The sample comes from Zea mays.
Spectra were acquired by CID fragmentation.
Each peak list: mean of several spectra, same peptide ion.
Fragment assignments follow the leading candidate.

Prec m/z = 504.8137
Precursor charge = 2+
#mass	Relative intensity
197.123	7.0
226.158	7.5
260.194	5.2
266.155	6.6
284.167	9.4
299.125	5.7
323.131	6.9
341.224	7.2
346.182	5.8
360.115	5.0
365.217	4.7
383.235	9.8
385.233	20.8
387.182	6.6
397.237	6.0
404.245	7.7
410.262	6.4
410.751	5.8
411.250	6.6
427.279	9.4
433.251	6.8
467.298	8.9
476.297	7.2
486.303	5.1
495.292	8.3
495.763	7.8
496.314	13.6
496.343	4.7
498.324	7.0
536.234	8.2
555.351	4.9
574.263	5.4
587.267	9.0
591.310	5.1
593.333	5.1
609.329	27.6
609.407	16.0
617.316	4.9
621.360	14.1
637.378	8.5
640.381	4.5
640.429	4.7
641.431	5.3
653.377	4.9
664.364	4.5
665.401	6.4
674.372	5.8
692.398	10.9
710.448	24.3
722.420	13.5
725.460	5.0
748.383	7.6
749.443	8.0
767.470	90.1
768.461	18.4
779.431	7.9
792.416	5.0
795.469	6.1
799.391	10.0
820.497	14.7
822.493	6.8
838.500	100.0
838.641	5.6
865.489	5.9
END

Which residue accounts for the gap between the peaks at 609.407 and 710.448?
A residue mass of 101.048, that of threonine (T), matches the observed gap of 101.041.

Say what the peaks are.
284.167 y2, 383.235 y3, 496.314 y4, 609.407 y5, 710.448 y6, 767.470 y7, 838.500 y8, 476.297 y9(2+), 725.460 b8, 266.155 y2-18, 749.443 y7-18, 820.497 y8-18, 410.751 y8-18(2+), 411.250 y8-17(2+), 467.298 y9-18(2+), 495.292 b6-18, 768.461 y7 isotope

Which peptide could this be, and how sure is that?
1. GLAGTILVHK, 99%

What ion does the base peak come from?
The signal at m/z 838.500 is annotated y8: the last 8 residues (AGTILVHK), charge 1+.

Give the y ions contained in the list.
y2, y3, y4, y5, y6, y7, y8 and y9.